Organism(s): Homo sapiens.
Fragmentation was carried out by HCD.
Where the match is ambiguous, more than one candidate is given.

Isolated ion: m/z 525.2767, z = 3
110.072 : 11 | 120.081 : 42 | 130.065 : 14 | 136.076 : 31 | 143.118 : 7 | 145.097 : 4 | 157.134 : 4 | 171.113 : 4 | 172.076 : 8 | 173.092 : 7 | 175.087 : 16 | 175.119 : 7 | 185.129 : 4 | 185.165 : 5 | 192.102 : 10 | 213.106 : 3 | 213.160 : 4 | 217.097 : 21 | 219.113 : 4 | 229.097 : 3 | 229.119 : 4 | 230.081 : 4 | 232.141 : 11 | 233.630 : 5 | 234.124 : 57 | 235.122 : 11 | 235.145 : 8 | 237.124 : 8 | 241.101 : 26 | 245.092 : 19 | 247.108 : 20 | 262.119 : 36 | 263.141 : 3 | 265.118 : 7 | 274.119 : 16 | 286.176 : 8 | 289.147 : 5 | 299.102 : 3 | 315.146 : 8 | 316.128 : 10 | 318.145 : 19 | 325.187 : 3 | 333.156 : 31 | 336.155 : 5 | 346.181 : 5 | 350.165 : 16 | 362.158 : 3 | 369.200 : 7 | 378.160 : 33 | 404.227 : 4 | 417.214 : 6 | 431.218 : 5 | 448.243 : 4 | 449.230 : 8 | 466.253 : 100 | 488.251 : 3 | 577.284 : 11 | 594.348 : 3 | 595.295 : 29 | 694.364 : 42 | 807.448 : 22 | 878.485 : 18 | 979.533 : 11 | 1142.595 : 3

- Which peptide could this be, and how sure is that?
  NFAVYTALVEPHGR (prob. 99%)

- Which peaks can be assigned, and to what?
  175.119 y1; 232.141 y2; 369.200 y3; 466.253 y4; 233.630 y4++; 694.364 y6; 807.448 y7; 404.227 y7++; 878.485 y8; 1142.595 y10; 262.119 b2; 333.156 b3; 979.533 b9; 448.243 y4-H2O; 449.230 y4-NH3; 289.147 y5-H2O++; 245.092 b2-NH3; 315.146 b3-H2O; 316.128 b3-NH3; 234.124 a2; 143.118 internal AV-CO; 145.097 internal TA-CO; 157.134 internal AL-CO; 171.113 internal AV; 173.092 internal TA; 185.129 internal AL; 185.165 internal LV-CO; 213.160 internal LV; 219.113 internal FA; 229.119 internal VE; 235.145 internal VY-CO; 237.124 internal YT-CO; 247.108 internal YT-H2O; 263.141 internal VY; 265.118 internal YT; 286.176 internal TAL; 318.145 internal YTA-H2O; 336.155 internal YTA; 110.072 imm H; 120.081 imm F; 136.076 imm Y